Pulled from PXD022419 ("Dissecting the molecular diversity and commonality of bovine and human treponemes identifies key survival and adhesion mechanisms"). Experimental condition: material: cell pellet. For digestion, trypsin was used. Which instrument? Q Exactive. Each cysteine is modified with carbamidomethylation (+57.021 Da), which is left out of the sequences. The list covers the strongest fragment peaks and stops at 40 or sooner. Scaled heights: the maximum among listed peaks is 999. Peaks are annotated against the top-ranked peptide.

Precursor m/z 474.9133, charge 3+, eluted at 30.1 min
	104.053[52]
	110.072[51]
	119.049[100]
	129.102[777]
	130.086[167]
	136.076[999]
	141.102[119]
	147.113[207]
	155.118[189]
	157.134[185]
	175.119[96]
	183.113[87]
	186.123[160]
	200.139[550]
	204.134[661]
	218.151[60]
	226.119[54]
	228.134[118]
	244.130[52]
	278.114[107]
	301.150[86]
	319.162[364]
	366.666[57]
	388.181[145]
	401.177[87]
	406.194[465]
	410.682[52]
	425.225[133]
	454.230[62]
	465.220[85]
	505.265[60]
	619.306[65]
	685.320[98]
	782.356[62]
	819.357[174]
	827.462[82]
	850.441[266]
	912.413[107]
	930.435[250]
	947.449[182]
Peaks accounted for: y1-H2O at 129.102, y1-NH3 at 130.086, Y immonium at 136.076, y1 at 147.113, y2-H2O at 186.123, a2 at 200.139, y2 at 204.134, b2 at 228.134, y5-H2O++ at 244.130, internal YN at 278.114, y6-H2O++ at 301.150, y3 at 319.162, y4-H2O at 388.181, y4 at 406.194, b4-NH3 at 454.230, y5 at 505.265, y6 at 619.306
Matches: {"NIDKAVYNVSN(deam)GK": 0.99}
PTMs: deamidation on N11 | Molecular formula: C61H99N17O22 | Theoretical neutral mass: 1421.7151 Da | Precursor error: +2.1 ppm | Bonds covered: 7 of 12